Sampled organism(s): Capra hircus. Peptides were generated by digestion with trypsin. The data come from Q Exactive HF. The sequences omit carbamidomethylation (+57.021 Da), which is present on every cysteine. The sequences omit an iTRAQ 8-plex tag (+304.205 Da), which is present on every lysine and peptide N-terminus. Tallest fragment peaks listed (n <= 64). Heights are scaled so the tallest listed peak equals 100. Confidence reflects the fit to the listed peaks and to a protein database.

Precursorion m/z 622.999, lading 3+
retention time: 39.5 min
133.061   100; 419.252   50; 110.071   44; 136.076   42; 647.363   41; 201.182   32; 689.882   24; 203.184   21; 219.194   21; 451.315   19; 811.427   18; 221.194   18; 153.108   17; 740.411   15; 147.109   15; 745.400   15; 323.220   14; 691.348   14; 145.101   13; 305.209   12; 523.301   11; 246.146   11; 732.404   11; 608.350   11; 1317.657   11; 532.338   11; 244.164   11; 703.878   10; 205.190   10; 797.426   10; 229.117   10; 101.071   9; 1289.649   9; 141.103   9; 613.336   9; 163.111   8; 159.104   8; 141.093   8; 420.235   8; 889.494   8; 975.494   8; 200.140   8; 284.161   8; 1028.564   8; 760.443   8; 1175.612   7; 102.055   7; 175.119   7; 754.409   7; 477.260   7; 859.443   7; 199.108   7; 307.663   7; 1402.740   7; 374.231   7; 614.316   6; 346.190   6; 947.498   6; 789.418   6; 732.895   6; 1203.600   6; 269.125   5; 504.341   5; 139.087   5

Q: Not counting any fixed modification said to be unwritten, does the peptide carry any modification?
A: No, none.

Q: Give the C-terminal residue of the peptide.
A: Asparagine (N).

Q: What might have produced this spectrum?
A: NLDIERPTYTNLN
Confidence: 0.99
Other contenders: none

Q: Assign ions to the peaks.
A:
| m/z | ion |
|---|---|
| 102.055 | E immonium |
| 133.061 | y1 |
| 136.076 | Y immonium |
| 199.108 | int. PT |
| 229.117 | y2-NH3 |
| 246.146 | y2 |
| 419.252 | b1 |
| 504.341 | a2 |
| 523.301 | b6^2+ |
| 532.338 | b2 |
| 613.336 | b8-H2O^2+ |
| 647.363 | b3 |
| 703.878 | b9^2+ |
| 745.400 | b10-H2O^2+ |
| 754.409 | b10^2+ |
| 760.443 | b4 |
| 811.427 | b11^2+ |
| 859.443 | b12-NH3^2+ |
| 889.494 | b5 |
| 1028.564 | b6-NH3 |
| 1203.600 | y10-NH3 |
| 1317.657 | y11-H2O |

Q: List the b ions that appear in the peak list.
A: b1, b2, b3, b4, b5, b6, b9, b10 and b11.

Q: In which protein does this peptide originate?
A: Tubulin alpha chain (LOC102187765, A0A452DLF9), residues 264 to 276 (shared; other genes: 9).

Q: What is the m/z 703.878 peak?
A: The peak at m/z 703.878 is the ion b9^2+, which here means the first 9 residues (NLDIERPTY), charge 2+.